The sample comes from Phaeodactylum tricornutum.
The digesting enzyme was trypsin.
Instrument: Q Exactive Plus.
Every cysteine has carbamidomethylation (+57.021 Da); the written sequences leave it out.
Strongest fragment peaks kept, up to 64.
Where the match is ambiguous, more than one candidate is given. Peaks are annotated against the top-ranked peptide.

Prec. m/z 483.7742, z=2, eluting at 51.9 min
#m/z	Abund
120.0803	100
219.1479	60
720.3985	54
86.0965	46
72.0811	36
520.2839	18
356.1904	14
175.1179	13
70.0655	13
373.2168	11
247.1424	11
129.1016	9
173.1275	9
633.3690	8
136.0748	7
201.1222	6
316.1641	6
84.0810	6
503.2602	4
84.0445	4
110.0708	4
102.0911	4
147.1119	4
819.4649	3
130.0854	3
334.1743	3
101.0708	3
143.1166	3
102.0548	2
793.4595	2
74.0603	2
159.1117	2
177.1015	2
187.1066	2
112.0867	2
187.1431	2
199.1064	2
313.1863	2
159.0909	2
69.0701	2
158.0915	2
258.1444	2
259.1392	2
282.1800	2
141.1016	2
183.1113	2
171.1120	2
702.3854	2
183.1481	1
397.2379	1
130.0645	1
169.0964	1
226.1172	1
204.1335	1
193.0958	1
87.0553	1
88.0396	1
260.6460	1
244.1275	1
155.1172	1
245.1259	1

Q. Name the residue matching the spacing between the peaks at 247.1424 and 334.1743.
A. The two peaks differ by 87.0319; this matches serine (S), residue mass 87.0320.

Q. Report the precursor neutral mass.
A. The calculation (m/z − 1.00728) × 2 returns 965.534 Da.

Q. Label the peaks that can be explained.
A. 120.0803 Imm-F | 219.1479 a2 | 720.3985 y6 | 86.0965 Imm-L/I | 72.0811 Imm-V | 520.2839 y4 | 356.1904 y3-NH3 | 175.1179 y1 | 70.0655 Imm-P | 373.2168 y3 | 247.1424 b2 | 173.1275 internal-SI-CO | 633.3690 y5 | 201.1222 internal-SI | 316.1641 b3-H2O | 503.2602 y4-NH3 | 819.4649 y7 | 334.1743 b3 | 74.0603 Imm-T | 159.1117 internal-VS-CO | 187.1066 internal-VS | 112.0867 Imm-R-NH3 | 199.1064 internal-PT | 158.0915 y1-NH3 | 259.1392 y2-NH3 | 183.1113 internal-SI-H2O | 171.1120 internal-PT-CO | 702.3854 y6-H2O | 169.0964 internal-VS-H2O | 260.6460 y4²⁺ | 245.1259 internal-FP

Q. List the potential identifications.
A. {"FVSIFPTR": "99%"}

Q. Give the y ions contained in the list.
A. y1, y3, y4, y5, y6 and y7.

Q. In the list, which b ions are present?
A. b2 and b3.